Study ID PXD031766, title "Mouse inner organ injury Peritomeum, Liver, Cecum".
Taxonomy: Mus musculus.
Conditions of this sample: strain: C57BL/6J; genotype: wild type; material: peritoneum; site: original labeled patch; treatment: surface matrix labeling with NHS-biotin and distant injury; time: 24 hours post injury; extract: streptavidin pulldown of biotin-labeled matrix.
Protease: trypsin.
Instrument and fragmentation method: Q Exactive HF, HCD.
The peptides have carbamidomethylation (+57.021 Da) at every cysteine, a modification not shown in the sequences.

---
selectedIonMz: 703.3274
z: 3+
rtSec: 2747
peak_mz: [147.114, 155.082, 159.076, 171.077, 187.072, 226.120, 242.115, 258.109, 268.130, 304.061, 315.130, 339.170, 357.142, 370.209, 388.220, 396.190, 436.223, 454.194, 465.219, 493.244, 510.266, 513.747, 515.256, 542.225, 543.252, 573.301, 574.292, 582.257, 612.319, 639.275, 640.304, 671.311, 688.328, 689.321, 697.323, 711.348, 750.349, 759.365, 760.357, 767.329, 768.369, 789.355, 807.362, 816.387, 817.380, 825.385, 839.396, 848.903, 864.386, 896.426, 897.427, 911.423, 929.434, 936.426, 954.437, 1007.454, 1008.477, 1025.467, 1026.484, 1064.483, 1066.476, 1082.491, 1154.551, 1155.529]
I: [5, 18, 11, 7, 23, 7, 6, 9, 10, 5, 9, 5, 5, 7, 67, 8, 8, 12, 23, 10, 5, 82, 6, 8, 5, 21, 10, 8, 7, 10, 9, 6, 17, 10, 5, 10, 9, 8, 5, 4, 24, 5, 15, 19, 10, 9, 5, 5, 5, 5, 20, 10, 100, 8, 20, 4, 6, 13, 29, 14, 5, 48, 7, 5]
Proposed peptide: GEAGPP(+15.99)GPAGFAGPP(+15.99)GADGQP(+15.99)GAK
Probability correct: 70%
Peak assignments: 929.43 y10+; 513.75 y11++; 388.22 y4+; 1082.49 b13+; 1026.48 y11+; 187.07 b2+; 465.22 y10++; 573.30 y6+; 954.44 b11+; 897.43 y20++; 816.39 y9+; 155.08 internal GP; 688.33 y7+; 807.36 b10+; 1064.48 b13-H2O+; 1025.47 b12+; 454.19 internal PP(+15.99)GAD; 159.08 a2+; 268.13 internal GPP(+15.99); 911.42 y10-H2O+; 493.24 internal PP(+15.99)GPAG; 315.13 b4+; 258.11 b3+; 750.35 b9+; 396.19 internal P(+15.99)GPAG; 542.23 internal P(+15.99)GADGQ; 436.22 internal PP(+15.99)GPA; 936.43 b11-H2O+; 759.37 y8+; 582.26 b7+; 370.21 y4-H2O+; 226.12 internal AGP; 1154.55 y13+; 171.08 internal P(+15.99)G; 1008.48 y11-H2O+; 242.12 internal QP(+15.99); 339.17 internal AGPP(+15.99); 848.90 y19++; 147.11 y1+; 789.36 b10-H2O+; 1066.48 y12-NH3+; 697.32 precursor-H2O+++; 357.14 internal P(+15.99)GAD; 1007.45 b12-H2O+